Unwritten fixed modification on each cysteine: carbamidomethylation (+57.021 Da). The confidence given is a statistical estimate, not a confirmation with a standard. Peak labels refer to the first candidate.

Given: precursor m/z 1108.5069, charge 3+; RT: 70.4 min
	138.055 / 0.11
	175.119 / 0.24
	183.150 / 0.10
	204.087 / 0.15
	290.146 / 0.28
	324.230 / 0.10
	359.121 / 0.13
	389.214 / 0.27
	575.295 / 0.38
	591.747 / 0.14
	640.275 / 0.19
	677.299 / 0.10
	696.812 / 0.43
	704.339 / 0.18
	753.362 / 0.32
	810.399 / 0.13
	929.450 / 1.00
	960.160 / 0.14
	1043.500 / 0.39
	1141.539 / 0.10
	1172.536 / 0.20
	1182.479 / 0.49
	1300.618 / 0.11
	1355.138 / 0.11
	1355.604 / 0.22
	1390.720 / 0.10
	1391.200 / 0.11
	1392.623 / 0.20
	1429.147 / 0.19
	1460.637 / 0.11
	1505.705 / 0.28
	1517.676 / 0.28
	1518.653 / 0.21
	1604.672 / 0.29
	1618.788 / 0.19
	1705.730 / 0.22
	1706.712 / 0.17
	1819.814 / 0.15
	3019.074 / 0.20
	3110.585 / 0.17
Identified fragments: 175.119 y1+ +R; 290.146 y2+ +D; 389.214 y3+ +V; 575.295 y4+ +W; 704.339 y5+ +E; 929.450 y7+ +PQ; 1043.500 y8+ +N; 1172.536 y9+ +E; 1460.637 y11+ +CQ; 1604.672 y13+ +SG; 1705.730 y14+ +T; 359.121 b3+ +DQD; 1182.479 b10+; 591.747 b10++; 640.275 b11++ +P; 1392.623 b12+ +L; 696.812 b12++; 1505.705 b13+ +L; 753.362 b13++; 1618.788 b14+ +L; 1517.676 b26++; 324.230 internal PLL; 677.299 internal PAHENQ
Ranking:
* DQDFPAHENQPLLLTSGCQENPQEWVDR	firm, 99%
Mods: only the fixed ones | Formula: C142H211N41O50S | Calculated mass: 3322.4949 Da | Precursor error: +1.2 ppm | Explained intensity: 72% | Residues whose order the peaks leave open: D1-D3, F4-Q10, S16-G17, C18-Q19, P22-Q23

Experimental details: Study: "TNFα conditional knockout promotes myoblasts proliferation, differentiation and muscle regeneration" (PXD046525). Sample source (organism): Mus musculus. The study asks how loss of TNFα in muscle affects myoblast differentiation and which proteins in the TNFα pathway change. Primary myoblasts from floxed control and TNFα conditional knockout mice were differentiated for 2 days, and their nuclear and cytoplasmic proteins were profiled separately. Sample conditions: material: primary myoblasts; genotype: floxed control (Tnf flox); time: 2 days differentiation; extract: cytoplasmic protein fraction. Protease: trypsin. The instrument in this experiment was Orbitrap Exploris 480; ions were fragmented by HCD.